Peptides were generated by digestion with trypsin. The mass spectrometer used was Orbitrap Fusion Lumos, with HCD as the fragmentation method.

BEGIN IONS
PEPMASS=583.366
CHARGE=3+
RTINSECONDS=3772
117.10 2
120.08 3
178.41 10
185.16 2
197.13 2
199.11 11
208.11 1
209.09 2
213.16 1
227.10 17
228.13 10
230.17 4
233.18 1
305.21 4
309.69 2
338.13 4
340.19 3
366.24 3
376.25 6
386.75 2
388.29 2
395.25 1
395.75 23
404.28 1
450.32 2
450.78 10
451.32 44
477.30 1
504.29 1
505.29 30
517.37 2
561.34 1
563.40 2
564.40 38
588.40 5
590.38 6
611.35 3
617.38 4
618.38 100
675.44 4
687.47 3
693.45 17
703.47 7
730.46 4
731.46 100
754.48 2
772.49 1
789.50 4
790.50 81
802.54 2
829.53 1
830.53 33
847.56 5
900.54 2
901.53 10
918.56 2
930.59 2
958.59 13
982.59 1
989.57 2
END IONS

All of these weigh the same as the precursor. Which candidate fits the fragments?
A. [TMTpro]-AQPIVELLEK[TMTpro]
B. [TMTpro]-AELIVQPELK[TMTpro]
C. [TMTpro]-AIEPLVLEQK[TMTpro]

B
Match counts for b and y ions: 3 for A, 12 for B and 3 for C.

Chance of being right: 99%
Peaks accounted for:
185.16,int. IV-CO
199.11,int. PE-CO
209.09,int. PE-H2O
213.16,int. IV
227.10,int. PE
228.13,int. VQ
305.21,tag ion
340.19,int. PEL
376.25,b1
386.75,y4-H2O²⁺
395.75,y4²⁺
450.78,y5-H2O²⁺
451.32,y1
477.30,a2
505.29,b2
564.40,y2
590.38,a3
618.38,b3
675.44,y3-H2O
693.45,y3
703.47,a4
731.46,b4
772.49,y4-H2O
790.50,y4
802.54,a5
830.53,b5
900.54,y5-H2O
901.53,y5-NH3
918.56,y5
930.59,a6
958.59,b6